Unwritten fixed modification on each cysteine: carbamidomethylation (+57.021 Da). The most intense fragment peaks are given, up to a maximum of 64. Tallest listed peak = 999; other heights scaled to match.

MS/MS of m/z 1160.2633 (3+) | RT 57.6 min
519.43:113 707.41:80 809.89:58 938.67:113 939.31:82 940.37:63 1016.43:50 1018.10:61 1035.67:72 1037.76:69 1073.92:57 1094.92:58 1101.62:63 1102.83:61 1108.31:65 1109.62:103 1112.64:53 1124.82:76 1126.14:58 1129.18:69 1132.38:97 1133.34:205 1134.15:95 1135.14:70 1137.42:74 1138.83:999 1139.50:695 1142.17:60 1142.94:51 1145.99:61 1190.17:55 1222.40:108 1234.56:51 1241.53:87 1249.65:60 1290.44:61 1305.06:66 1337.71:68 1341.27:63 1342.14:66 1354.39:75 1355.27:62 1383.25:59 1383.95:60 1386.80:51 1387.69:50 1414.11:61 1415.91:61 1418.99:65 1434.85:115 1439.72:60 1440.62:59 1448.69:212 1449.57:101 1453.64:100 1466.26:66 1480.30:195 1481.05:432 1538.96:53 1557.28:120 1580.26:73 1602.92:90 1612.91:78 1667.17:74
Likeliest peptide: VRGM[Oxidation]DIVIVTTAN[Deamidated]TDEEARELLTQVGMPFQK
Match probability: 45%
Other contenders: VRGM[Oxidation]DIVIVTTANTDEEARELLTQVGMPFQK at M+1 [20%]
Assigned peaks (top candidate):
y4 519.43
y6 707.41
y16^2+ 938.67
y9 1035.67
b20^2+ 1109.62
y20^2+ 1139.50
y21^2+ 1190.17
b22^2+ 1222.40
b25^2+ 1386.80
b27^2+ 1481.05
b29^2+ 1602.92

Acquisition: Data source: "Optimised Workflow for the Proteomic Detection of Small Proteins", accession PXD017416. This sample is of Bacillus subtilis subsp. subtilis str. 168 origin. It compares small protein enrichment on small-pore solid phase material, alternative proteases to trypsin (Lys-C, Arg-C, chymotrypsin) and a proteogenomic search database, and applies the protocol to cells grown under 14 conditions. Protease for the digest: trypsin. Peptides were fragmented with CID. Expect fragment mass errors of up to 0.5 m/z.